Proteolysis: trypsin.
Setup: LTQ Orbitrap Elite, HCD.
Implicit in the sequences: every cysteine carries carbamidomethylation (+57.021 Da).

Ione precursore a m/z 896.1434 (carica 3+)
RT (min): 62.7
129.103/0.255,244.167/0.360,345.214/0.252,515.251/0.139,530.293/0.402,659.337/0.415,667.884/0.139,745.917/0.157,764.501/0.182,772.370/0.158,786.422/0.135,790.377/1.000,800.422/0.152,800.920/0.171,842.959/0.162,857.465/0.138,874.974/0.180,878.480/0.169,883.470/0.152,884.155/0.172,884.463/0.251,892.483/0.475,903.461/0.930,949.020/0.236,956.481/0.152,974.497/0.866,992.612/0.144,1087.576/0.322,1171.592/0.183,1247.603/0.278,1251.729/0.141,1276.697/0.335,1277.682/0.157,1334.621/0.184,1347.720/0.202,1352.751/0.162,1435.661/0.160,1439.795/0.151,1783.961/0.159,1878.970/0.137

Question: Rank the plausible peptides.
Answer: VKGPVIGIDLGTTTSCLAIMEGQTPK, high, 99%

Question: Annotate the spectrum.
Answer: {"129.103": "y1-H2O", "244.167": "y2", "345.214": "y3", "530.293": "y5", "659.337": "y6", "667.884": "b14-H2O^2+", "764.501": "b8", "772.370": "y7-H2O", "790.377": "y7", "800.422": "b16^2+", "800.920": "b16^2+ M+1", "883.470": "b18-H2O^2+", "892.483": "b18^2+", "903.461": "y8", "949.020": "b19^2+", "956.481": "y9-H2O", "974.497": "y9", "992.612": "b10", "1087.576": "y10", "1171.592": "b23^2+", "1247.603": "y11", "1251.729": "b13", "1334.621": "y12", "1439.795": "b15", "1783.961": "b18"}